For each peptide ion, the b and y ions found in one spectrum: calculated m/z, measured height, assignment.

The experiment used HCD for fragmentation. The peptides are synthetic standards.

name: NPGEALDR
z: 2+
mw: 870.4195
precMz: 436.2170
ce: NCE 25
mz: [175.119, 212.103, 269.124, 290.146, 330.669, 379.196, 403.230, 469.204, 474.267, 603.310, 660.331, 697.315, 757.384]
RelativeIntensity: [7, 11, 1, 7, 1, 100, 40, 1, 22, 15, 40, 1, 4]
ann: ["y1", "b2", "b3", "y2", "y6²⁺", "y7²⁺", "y3", "b5", "y4", "y5", "y6", "b7", "y7"]

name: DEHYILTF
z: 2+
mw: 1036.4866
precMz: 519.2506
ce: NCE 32
mz: [166.086, 245.077, 267.134, 329.645, 380.218, 382.136, 436.711, 545.199, 658.283, 771.367, 872.415]
RelativeIntensity: [100, 1, 52, 1, 1, 63, 5, 99, 86, 33, 6]
ann: ["y1", "b2", "y2", "b5²⁺", "y3", "b3", "b7²⁺", "b4", "b5", "b6", "b7"]

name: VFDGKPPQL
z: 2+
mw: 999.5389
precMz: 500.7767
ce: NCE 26
mz: [132.102, 247.144, 260.160, 357.213, 362.171, 371.200, 377.708, 419.193, 435.229, 451.243, 454.266, 547.287, 582.361, 639.382, 644.340, 741.393, 754.409, 869.452, 901.478]
RelativeIntensity: [3, 28, 1, 1, 5, 1, 1, 1, 3, 10, 49, 1, 2, 22, 1, 1, 100, 3, 23]
ann: ["y1", "b2", "y2", "y3", "b3", "b7²⁺", "y7²⁺", "b4", "b8²⁺", "y8²⁺", "y4", "b5", "y5", "y6", "b6", "b7", "y7", "b8", "y8"]

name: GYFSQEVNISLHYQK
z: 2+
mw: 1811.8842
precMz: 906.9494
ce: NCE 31
mz: [147.113, 221.092, 275.171, 368.160, 438.235, 455.193, 575.294, 583.251, 688.378, 712.294, 723.373, 775.410, 796.907, 811.362, 888.494, 1002.537, 1038.489, 1101.605, 1230.648, 1358.706, 1375.664, 1445.738, 1538.727, 1592.807]
RelativeIntensity: [12, 59, 22, 40, 56, 18, 75, 6, 24, 13, 9, 100, 12, 10, 33, 87, 6, 73, 60, 18, 6, 42, 7, 7]
ann: ["y1", "b2", "y2", "b3", "y3", "b4", "y4", "b5", "y5", "b6", "y12²⁺", "y6", "y13²⁺", "b7", "y7", "y8", "b9", "y9", "y10", "y11", "b12", "y12", "b13", "y13"]

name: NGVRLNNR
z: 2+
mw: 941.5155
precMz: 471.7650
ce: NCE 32
mz: [172.072, 175.119, 271.140, 386.233, 403.205, 414.744, 427.241, 516.289, 654.368, 768.411]
RelativeIntensity: [40, 100, 20, 11, 23, 16, 18, 40, 21, 35]
ann: ["b2", "y1", "b3", "y6²⁺", "y3", "y7²⁺", "b4", "y4", "b6", "b7"]

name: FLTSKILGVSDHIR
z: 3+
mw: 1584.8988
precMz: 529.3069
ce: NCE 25
mz: [175.119, 261.160, 288.203, 314.164, 392.209, 425.262, 448.751, 540.289, 569.341, 612.857, 627.321, 663.380, 719.922, 783.411, 860.524, 896.495]
RelativeIntensity: [8, 15, 8, 9, 2, 6, 4, 2, 4, 13, 18, 100, 17, 17, 3, 11]
ann: ["y1", "b2", "y2", "y5²⁺", "y7²⁺", "y3", "y8²⁺", "y4", "y10²⁺", "y11²⁺", "y5", "y12²⁺", "y13²⁺", "y7", "b8", "y8"]

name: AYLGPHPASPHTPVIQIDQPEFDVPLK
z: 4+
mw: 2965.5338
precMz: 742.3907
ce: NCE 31
mz: [147.113, 235.108, 260.197, 348.192, 357.250, 359.710, 405.213, 456.318, 472.758, 475.914, 513.609, 536.787, 556.295, 564.783, 571.345, 594.301, 615.307, 632.332, 639.325, 663.833, 713.367, 714.872, 718.413, 736.378, 769.909, 771.414, 799.406, 807.415, 820.948, 822.432, 833.939, 847.456, 869.475, 890.481, 894.447, 944.509, 947.994, 991.500, 1012.023, 1072.567, 1128.558, 1187.594, 1229.606, 1300.678, 1425.727, 1538.811]
RelativeIntensity: [16, 19, 6, 4, 99, 1, 4, 30, 100, 2, 1, 1, 4, 8, 11, 2, 31, 2, 13, 5, 67, 6, 32, 1, 62, 9, 2, 3, 4, 2, 81, 17, 1, 13, 7, 99, 30, 1, 13, 5, 7, 9, 17, 2, 2, 2]
ann: ["y1", "b2", "y2", "b3", "y3", "y6²⁺", "b4", "y4", "y8²⁺", "b14³⁺", "b15³⁺", "y9²⁺", "b16³⁺", "b11²⁺", "y5", "y10²⁺", "b12²⁺", "b18³⁺", "b6", "b13²⁺", "b14²⁺", "y12²⁺", "y6", "b7", "b15²⁺", "y13²⁺", "b22³⁺", "b8", "y14²⁺", "y22³⁺", "b16²⁺", "y7", "y15²⁺", "b17²⁺", "b9", "y8", "b18²⁺", "b10", "b19²⁺", "y9", "b11", "y10", "b12", "y11", "b14", "b15"]

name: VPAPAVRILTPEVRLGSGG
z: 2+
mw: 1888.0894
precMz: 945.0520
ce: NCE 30
mz: [197.128, 220.093, 268.166, 390.198, 436.255, 535.324, 546.299, 622.872, 645.368, 691.425, 750.456, 811.473, 846.991, 871.463, 879.025, 972.511, 1018.641, 1085.595, 1198.679, 1244.736]
RelativeIntensity: [9, 3, 8, 6, 3, 4, 5, 3, 100, 7, 16, 12, 8, 20, 4, 12, 12, 10, 11, 47]
ann: ["b2", "y3", "b3", "y5", "b5", "b6", "y6", "b12²⁺", "y7", "b7", "b14²⁺", "y16²⁺", "y17²⁺", "y9", "b17²⁺", "y10", "b10", "y11", "y12", "b12"]